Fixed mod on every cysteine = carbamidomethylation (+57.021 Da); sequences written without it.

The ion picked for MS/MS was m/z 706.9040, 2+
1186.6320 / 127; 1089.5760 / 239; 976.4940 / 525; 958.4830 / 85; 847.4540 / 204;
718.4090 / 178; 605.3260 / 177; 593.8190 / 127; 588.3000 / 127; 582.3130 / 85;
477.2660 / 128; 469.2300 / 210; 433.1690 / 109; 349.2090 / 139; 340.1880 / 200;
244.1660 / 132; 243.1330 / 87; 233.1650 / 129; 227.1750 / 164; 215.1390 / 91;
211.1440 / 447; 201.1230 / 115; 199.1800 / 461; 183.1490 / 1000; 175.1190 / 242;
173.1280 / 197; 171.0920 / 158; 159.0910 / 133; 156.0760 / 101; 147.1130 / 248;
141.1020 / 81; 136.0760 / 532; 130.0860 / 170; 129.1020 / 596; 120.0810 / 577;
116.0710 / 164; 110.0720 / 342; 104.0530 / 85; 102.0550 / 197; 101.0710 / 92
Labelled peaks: 147.1130 -> y1, 349.2090 -> y3, 477.2660 -> y4, 605.3260 -> y5, 718.4090 -> y6, 847.4540 -> y7, 976.4940 -> y8, 1089.5760 -> y9, 1186.6320 -> y10, 593.8190 -> y10²⁺, 227.1750 -> b2, 129.1020 -> y1-H2O, 130.0860 -> y1-NH3, 588.3000 -> y5-NH3, 958.4830 -> y8-H2O, 199.1800 -> a2, 340.1880 -> internal PLE, 469.2300 -> internal PLEE, 582.3130 -> internal PLEEI, 101.0710 -> imm. Q, 102.0550 -> imm. E
ID: LLPLEEIQQTTK - very strong
Elemental formula: C63H109N15O21
Share of listed intensity explained: 49%
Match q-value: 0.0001
From protein: Putative D-arabinono-1,4-lactone oxidase (alo-1, Q7SGY1)
Protein positions: 523-534
Residues whose order the peaks leave open: none

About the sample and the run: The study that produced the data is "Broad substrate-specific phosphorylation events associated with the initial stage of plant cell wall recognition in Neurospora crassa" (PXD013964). The sample material stems from Neurospora crassa. The protein sample was treated with trypsin for digestion. Acquired on Q Exactive.